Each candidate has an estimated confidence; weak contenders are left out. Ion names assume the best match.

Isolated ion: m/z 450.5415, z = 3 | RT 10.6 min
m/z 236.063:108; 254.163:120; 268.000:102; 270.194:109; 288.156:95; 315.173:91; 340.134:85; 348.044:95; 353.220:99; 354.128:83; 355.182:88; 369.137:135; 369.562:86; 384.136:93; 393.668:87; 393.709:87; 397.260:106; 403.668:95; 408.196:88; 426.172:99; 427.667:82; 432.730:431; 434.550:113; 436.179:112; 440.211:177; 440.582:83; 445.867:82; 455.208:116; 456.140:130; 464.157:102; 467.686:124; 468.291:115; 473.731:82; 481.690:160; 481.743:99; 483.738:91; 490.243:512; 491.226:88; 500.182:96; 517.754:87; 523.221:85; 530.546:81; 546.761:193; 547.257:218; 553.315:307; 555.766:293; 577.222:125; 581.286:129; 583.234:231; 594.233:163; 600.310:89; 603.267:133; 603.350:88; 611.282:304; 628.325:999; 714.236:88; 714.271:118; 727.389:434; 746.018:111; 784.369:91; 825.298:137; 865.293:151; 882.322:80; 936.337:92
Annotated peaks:
y3 +HLK	397.26
y4 +A	468.29
y5 +C(+57.02)	628.33
y6 +V	727.39
y7++ +H	432.73
y8++ +D	490.24
y9++ +M	555.77
b7	882.32
y9-H2O++	546.76
y9-NH3++	547.26
y10-NH3++	611.28
b7-NH3	865.29
b8-NH3	936.34
internal-C(+57.02)AH	369.14
internal-MDH	384.14
Best candidate: (-17.03)-QQMDHVC(+57.02)AHLK
Probability correct: 99%
Molecular formula: C56H88N18O17S2
Calculated mass: 1348.6016 Da
Explained intensity: 43%

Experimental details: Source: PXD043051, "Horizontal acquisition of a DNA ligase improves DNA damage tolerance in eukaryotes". Organism(s): Adineta vaga. Conditions of this sample: material: whole animal soluble protein extract. The proteins had been digested by trypsin. The peptides were measured on timsTOF Pro.